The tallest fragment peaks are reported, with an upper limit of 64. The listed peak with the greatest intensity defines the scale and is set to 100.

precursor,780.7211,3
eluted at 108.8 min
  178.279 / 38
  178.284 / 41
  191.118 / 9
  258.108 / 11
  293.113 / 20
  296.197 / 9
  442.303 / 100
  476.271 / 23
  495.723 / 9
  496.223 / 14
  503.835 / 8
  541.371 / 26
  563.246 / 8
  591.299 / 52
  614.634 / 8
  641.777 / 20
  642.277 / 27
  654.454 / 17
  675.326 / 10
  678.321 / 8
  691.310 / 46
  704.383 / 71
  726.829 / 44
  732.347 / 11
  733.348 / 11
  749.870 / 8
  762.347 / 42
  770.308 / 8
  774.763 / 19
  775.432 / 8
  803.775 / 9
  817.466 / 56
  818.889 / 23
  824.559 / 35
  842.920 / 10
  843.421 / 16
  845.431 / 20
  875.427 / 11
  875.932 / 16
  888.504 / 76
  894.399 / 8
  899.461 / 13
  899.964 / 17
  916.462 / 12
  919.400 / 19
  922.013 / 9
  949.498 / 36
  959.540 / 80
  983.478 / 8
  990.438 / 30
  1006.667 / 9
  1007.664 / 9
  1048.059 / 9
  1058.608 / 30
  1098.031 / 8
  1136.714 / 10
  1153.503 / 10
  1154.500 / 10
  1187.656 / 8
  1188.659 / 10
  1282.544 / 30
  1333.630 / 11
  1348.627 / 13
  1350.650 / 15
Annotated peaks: 476.271 = y4, 591.299 = y5 +D, 704.383 = y6 +L, 817.466 = y7 +I, 888.504 = y8 +A, 959.540 = y9 +A, 1058.608 = y10 +V, 1187.656 = y11 +E, 258.108 = b3 +ADA, 919.400 = b9, 990.438 = b10 +A, 1153.503 = b11 +Y, 1282.544 = b12 +E, 1154.500 = b11 M+1, 1188.659 = y11 M+1
Match: ADAM[Oxidation]NMLGVAYEVAAILDTEVK [50%]; alternatively ADAMNM[Oxidation]LGVAYEVAAILDTEVK [45%]
The peaks do not settle the modification site.
Species: Bacillus subtilis

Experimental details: The sample material stems from Bacillus subtilis subsp. subtilis str. 168. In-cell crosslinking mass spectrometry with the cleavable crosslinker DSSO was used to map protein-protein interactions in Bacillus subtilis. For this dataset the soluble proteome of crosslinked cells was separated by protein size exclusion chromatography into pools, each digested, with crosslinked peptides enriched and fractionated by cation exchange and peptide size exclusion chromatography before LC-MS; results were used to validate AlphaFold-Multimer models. The peptides result from digestion with trypsin. Which instrument? Orbitrap Fusion Lumos.